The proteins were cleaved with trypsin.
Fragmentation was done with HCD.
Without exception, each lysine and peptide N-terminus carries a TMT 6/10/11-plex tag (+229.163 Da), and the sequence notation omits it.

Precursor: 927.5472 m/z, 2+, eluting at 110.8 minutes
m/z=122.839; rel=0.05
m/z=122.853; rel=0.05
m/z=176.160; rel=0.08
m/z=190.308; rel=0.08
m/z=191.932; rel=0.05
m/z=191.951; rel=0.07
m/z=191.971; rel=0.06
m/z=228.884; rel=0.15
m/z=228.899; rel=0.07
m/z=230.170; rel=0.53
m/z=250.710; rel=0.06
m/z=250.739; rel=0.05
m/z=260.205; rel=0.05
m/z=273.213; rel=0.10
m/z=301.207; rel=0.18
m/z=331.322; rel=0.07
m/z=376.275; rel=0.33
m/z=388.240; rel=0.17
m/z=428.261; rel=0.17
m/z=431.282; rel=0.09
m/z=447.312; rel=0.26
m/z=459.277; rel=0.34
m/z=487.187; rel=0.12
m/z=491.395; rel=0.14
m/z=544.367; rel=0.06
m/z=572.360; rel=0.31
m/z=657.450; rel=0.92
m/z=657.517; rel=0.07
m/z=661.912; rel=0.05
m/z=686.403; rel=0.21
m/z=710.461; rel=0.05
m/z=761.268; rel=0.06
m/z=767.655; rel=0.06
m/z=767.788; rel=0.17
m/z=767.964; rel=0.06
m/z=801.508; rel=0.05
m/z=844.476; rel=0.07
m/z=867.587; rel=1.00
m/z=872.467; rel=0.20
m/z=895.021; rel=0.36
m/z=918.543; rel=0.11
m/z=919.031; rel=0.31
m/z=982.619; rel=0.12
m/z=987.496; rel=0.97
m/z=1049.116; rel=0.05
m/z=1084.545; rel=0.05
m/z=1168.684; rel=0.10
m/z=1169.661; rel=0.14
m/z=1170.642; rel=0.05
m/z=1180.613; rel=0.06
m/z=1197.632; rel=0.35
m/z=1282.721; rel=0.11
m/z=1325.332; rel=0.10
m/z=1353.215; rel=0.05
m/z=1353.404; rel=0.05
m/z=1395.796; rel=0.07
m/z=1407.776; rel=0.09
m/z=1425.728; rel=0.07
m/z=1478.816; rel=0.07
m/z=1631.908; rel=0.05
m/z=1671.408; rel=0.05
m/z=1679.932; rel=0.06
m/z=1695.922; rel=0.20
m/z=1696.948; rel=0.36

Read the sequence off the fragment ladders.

Taking the precursor at m/z 927.5472 with its charge of 2+, we get a neutral mass of 1853.080 Da.

y ions, from the C-terminus, starting at water plus a proton (19.018):
y1 376.275: +357.257 = K(+229.16)
y2 447.312: +71.037 = A
y4 657.450: +210.138 = possibly L/I + P
y6 867.587: +210.137 = possibly L/I + P
y7 982.619: +115.032 = D
y ion 1168.684: +186.065 = possibly W, or A + D, or E + G
y ion 1282.721: +114.037 = N
y ion 1395.796: +113.075 = L/I
Interval from the last y ion to the full peptide (MH+): 458.29 = an unread stretch

b series, N-terminal residue first, counted from a proton (1.007):
b1 301.207: +300.200 = A with the terminal +229.16
b2 388.240: +87.033 = S
b3 459.277: +71.037 = A
b4 572.360: +113.083 = L/I
b5 686.403: +114.043 = N
b ion 872.467: +186.064 = possibly W, or A + D, or E + G
b ion 987.496: +115.029 = D
b ion 1084.545: +97.049 = P
b ion 1197.632: +113.087 = L/I
b ion 1407.776: +210.144 = possibly L/I + P
b ion 1478.816: +71.040 = A
Beyond the last b ion, up to the whole peptide (MH+, less water): 357.26 = K(+229.16)

What the steps support is ASALN<186.064>DPL<210.144>AK; they leave the rest open. Leu and Ile weigh the same, so both are written L.

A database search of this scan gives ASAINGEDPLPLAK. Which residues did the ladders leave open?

Gap 186.064 -> GE (186.064)
Gap 210.144 -> PL (210.137)
Peptide mass: 1853.066 Da (calculated).

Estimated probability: 99%
Peak identities:
ion	m/z
y6	867.587
b8	987.496
y4	657.450
intact tag	230.170
b10	1197.632
b3	459.277
y1	376.275
p-NH3++	919.031
b4	572.360
y2	447.312
b5	686.403
b7	872.467
b1	301.207
b2	388.240
y7	982.619
p-H2O++	918.543
y10	1282.721
a1	273.213
y9	1168.684
a3	431.282
b12	1407.776
b13	1478.816
a7	844.476
y11	1395.796
b10-NH3	1180.613
a4	544.367
b9	1084.545